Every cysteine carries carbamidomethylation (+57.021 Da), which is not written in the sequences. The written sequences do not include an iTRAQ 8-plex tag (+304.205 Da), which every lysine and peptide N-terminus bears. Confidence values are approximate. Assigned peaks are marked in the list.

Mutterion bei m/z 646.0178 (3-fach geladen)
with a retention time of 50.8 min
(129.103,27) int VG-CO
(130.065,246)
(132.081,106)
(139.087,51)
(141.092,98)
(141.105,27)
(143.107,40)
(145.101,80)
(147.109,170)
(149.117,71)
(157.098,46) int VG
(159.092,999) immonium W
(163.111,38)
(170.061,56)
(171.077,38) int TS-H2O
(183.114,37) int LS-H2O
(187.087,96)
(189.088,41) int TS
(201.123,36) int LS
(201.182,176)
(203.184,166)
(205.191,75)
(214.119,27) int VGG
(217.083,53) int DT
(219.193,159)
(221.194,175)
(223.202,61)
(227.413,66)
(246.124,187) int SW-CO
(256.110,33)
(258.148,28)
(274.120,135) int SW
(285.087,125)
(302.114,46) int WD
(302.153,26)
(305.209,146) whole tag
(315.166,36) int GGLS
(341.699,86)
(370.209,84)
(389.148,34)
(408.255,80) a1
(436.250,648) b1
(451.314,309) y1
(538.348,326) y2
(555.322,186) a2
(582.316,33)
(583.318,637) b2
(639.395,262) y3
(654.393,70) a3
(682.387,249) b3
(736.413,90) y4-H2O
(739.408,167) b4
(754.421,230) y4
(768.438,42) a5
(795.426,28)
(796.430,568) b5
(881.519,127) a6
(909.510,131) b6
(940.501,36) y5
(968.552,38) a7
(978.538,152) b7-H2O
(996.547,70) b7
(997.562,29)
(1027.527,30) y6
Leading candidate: MFVGGLSWDTSK
Estimated confidence: very high
Elemental formula: C74[13C]14H138N20[15N]2O24S
Error: -3.6 ppm
Matched intensity: 72%
Bond coverage: 11 of 11
From protein: Heterogeneous nuclear ribonucleoprotein A/B (HNRNPAB, A0A452FKD5)
Organism: Capra hircus
Precursor neutral mass: 1935.032 Da
Residues the ladder does not order: none

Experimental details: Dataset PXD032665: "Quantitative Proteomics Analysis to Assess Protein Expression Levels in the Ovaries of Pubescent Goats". Material from Capra hircus was analysed. Ovarian proteins extracted, trypsin digested, iTRAQ labelled and pooled; Easy-nLC 1200 C18 nano-LC (60 min gradient) coupled to Orbitrap Exploris 480, nano-ESI positive, data-dependent acquisition with HCD. Experimental condition: strain: Anhui white goat; material: ovary; itraq mix: prepubertal and pubertal ovaries. Enzymatic digestion was performed using trypsin.